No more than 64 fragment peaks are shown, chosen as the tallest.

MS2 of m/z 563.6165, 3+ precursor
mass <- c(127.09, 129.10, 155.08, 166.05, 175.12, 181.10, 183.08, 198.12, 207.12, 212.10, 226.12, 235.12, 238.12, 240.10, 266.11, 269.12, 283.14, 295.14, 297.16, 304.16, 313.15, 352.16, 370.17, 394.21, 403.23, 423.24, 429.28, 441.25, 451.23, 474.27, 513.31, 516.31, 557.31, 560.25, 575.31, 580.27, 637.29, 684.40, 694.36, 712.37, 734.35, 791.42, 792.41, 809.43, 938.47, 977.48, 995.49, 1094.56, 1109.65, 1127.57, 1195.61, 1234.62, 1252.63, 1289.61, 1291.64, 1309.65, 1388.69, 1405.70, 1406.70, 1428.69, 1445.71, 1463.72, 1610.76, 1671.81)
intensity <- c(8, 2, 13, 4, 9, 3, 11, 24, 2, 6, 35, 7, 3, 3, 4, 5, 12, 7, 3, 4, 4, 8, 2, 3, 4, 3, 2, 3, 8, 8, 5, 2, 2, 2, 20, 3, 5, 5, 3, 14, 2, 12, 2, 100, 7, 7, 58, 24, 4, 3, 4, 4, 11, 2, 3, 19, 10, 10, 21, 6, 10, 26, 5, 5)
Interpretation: [+26.0157]-AQGPGGTVGEPHTAVER, 85%; alternatively something else, 15%
Calculated monoisotopic mass: 1687.8278 Da | Bond coverage: 15 of 16 | From protein: DUF1512 domain-containing protein (NCAV_1076, A0A2K5ARH6) | Species: Candidatus Nitrosocaldus | Measured neutral mass: 1687.828 Da | Order not fixed by the main ion series: A1-Q2
Annotation:
y1	175.12
y2	304.16
y3	403.23
y4	474.27
y5	575.31
y6	712.37
y7	809.43
y8	938.47
y9	995.49
y10	1094.56
y11	1195.61
y12	1252.63
y13	1309.65
y14	1406.70
y15	1463.72
b2	226.12
b3	283.14
b11	977.48
y5-H2O	557.31
y7-H2O	791.42
y7-NH3	792.41
y12-H2O	1234.62
y13-H2O	1291.64
y14-H2O	1388.69
y15-H2O	1445.71
b3-NH3	266.11
b9-NH3	734.35
a2	198.12
internal GP-CO	127.09
internal GP	155.08
internal PH-CO	207.12
internal GPG	212.10
internal PH	235.12
internal GPGG	269.12
internal PGGT	313.15

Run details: Organism of origin: Candidatus Nitrosocaldus cavascurensis. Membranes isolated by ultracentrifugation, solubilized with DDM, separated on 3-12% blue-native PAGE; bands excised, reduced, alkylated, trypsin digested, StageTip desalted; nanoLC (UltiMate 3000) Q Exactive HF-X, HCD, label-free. The sample: material: cell membrane fraction; medium: freshwater medium with 1 mM ammonium chloride and 1 mM pyruvate; setting: bioreactor batch culture at 68 °C, pH 7.0; extract: n-dodecyl-beta-D-maltoside solubilized membrane proteins, blue-native PAGE gel bands. Digestion protease: trypsin. Note that fragments of known charge are reported as if singly charged.